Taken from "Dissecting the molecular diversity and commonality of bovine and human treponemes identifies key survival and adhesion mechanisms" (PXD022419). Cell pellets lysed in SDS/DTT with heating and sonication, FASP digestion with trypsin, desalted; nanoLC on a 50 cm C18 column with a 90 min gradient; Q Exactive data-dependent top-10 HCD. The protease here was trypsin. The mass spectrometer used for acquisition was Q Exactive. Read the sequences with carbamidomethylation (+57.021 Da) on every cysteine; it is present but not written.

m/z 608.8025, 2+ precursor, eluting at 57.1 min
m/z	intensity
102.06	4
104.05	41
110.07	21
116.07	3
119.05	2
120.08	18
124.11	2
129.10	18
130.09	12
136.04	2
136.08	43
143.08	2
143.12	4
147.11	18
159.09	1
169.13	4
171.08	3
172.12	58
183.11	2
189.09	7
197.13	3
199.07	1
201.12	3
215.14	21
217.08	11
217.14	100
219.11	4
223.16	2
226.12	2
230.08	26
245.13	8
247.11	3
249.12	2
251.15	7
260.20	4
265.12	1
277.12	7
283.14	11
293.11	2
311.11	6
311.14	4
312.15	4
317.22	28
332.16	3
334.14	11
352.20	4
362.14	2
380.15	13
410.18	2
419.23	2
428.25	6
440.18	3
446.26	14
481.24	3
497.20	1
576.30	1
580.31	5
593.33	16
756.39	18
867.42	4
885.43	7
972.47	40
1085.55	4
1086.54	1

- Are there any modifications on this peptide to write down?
  None.

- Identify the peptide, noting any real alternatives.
  MLSEYFEGLK
Match probability: 0.99
Competing matches: nothing close

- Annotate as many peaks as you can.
  217.14 is a2, 136.08 is immonium Y, 104.05 is immonium M, 972.47 is y8, 317.22 is y3, 756.39 is y6, 129.10 is y1-H2O, 147.11 is y1, 120.08 is immonium F, 593.33 is y5, 446.26 is y4, 380.15 is internal SEY, 130.09 is y1-NH3, 334.14 is internal FEG, 217.08 is internal SE, 283.14 is internal YF-CO, 245.13 is b2, 277.12 is internal FE, 189.09 is internal SE-CO, 885.43 is y7, 428.25 is y4-H2O, 102.06 is immonium E, 1085.55 is y9, 311.14 is internal YF, 260.20 is y2, 867.42 is y7-H2O, 332.16 is b3, 201.12 is internal LS, 440.18 is internal EYF, 293.11 is internal EY, 362.14 is internal SEY-H2O, 183.11 is internal LS-H2O, 249.12 is internal FE-CO, 497.20 is internal YFEG, 265.12 is internal EY-CO, 576.30 is y5-NH3, 199.07 is internal SE-H2O